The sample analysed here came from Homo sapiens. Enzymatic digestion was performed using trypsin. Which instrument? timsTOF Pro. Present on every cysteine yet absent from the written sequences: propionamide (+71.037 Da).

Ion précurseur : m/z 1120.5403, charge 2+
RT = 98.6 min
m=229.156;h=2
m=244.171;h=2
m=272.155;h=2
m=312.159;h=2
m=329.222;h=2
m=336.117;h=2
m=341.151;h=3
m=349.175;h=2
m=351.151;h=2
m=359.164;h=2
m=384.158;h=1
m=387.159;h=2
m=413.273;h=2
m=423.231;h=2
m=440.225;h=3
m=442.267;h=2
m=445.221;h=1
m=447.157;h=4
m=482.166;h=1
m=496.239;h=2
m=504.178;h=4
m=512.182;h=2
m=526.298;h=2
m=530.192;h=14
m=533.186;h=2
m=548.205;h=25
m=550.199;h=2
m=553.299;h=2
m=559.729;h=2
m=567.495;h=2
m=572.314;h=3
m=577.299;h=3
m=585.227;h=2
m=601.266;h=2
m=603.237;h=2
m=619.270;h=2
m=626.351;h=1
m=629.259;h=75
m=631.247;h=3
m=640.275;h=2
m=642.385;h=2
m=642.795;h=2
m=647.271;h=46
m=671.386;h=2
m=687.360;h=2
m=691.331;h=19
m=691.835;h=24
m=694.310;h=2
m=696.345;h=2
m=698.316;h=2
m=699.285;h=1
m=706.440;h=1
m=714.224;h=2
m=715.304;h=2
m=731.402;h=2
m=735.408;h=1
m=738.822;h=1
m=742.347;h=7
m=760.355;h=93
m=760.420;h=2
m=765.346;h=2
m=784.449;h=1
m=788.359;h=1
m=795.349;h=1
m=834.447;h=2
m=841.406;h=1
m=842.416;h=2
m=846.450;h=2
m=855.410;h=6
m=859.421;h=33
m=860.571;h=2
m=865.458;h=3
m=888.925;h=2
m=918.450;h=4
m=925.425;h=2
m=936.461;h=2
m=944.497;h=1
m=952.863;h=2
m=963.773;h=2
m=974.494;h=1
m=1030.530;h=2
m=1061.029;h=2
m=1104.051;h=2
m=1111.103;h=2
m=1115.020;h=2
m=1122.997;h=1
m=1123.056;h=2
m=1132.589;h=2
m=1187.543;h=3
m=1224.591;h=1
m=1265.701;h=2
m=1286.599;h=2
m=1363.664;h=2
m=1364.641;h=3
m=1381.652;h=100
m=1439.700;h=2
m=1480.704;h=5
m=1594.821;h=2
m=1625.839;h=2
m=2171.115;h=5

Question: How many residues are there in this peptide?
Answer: Its length is 19 residues.

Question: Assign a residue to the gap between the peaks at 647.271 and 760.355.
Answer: Gap of 113.084 observed, consistent with residue mass 113.084 for leucine or isoleucine (L/I).

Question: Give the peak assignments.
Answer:
423.231,y3
918.450,y7
1187.543,y10
642.795,y11²⁺
1381.652,y12
691.331,y12²⁺
1480.704,y13
447.157,b3
548.205,b4
647.271,b5
760.355,b6
859.421,b7
1363.664,y12-H2O
1364.641,y12-NH3
530.192,b4-H2O
629.259,b5-H2O
742.347,b6-H2O
841.406,b7-H2O
413.273,int TVLV
442.267,int QTVL
601.266,int PGPDSF
691.835,y12²⁺ isotope

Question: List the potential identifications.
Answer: (+42.01)-M(+15.99)EQTVLVPPGPDSFNFFTR
Match probability: 99%